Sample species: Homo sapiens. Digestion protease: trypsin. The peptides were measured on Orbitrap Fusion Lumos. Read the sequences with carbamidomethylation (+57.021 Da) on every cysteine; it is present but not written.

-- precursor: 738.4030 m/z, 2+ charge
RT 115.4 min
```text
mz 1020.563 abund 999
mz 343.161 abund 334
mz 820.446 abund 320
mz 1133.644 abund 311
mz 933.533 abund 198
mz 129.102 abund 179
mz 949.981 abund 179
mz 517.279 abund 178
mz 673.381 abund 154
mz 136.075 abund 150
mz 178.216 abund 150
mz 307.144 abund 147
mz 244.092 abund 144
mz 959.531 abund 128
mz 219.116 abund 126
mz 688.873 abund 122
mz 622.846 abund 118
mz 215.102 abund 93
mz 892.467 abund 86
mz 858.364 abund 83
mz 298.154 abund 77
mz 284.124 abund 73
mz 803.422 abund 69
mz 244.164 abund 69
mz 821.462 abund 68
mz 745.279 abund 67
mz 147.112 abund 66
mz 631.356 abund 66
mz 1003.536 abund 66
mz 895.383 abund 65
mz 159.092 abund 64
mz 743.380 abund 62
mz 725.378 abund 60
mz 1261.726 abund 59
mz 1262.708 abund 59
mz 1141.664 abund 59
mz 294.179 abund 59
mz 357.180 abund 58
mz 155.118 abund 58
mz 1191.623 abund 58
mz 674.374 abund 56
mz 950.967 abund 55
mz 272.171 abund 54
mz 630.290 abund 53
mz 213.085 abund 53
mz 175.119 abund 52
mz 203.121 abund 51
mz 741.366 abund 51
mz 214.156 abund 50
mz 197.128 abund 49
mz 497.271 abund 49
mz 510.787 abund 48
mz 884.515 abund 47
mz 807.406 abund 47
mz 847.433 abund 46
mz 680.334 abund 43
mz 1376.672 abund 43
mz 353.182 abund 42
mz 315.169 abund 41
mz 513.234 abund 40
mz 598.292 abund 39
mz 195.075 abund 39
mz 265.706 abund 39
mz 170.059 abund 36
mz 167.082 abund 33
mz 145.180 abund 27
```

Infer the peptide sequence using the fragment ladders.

In neutral form, the 2+ precursor at m/z 738.4030 has a mass of 1474.791 Da.

Series: y; read from: C-terminus; start: water plus a proton (19.018):
y1 147.112: +128.094 = K
y2 307.144: +160.032 = C(+57.02)
y4 517.279: +210.135 = possibly L/I + P
y5 673.381: +156.102 = R
y6 820.446: +147.065 = F
y7 933.533: +113.087 = L/I
y8 1020.563: +87.030 = S
y9 1133.644: +113.081 = L/I
From the final y ion to the full peptide (MH+): 342.15 = an unassigned stretch

b ladder as read from the N-terminus, with a proton (1.007) as the base:
b2 215.102: +214.095 = possibly D + V
b3 343.161: +128.059 = Q
b(n) 803.422: +460.261 = an unassigned stretch
b(n) 959.531: +156.109 = R

These singly charged ions give only part of the sequence: <gap 214.095>QLSLFR<gap 210.135>CK. I and L are not distinguished.

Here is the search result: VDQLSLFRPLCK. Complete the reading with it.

Gap 214.095 -> VD (214.095)
Gap 210.135 -> PL (210.137)
The peptide's calculated mass is 1474.797 Da.

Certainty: 0.99
Identified fragments:
mz,ion
129.102,y1-H2O
147.112,y1
215.102,b2
244.092,int. DQ
307.144,y2
315.169,a3
343.161,b3
510.787,y8 2+
517.279,y4
622.846,y10-NH3 2+
631.356,y10 2+
673.381,y5
688.873,y11 2+
803.422,b7
820.446,y6
933.533,y7
959.531,b8
1003.536,y8-NH3
1020.563,y8
1133.644,y9